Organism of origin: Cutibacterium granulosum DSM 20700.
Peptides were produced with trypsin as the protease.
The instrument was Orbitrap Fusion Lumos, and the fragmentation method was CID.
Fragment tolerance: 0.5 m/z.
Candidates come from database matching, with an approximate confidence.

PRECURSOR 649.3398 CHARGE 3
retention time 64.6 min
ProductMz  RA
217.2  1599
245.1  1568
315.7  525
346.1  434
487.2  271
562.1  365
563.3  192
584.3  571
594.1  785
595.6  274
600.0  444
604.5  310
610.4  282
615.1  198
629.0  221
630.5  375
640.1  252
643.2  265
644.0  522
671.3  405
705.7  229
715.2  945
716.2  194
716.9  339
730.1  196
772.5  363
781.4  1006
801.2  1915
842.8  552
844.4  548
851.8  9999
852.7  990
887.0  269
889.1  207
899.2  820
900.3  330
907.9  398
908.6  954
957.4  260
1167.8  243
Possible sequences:
* MLTGDELGTLLGDDALRR (0.90)
Theoretical neutral mass: 1944.9939 Da
Mass error: +1.9 ppm
Intensity explained: 64%
Cleavages seen: 7 of 17
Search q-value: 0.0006
Neutral mass: 1944.998 Da
Order not shown by the fragments: E6-L7, G8-D13, D14-R18
Peak annotations: y5 at 630.5, y5++ at 315.7, y11++ at 594.1, y13++ +EL at 715.2, y14++ +D at 772.5, y15++ +G at 801.2, y16++ +T at 851.8, y17++ +L at 907.9, b2 +ML at 245.1, b3 +T at 346.1, y17-H2O++ at 899.2, a2 at 217.2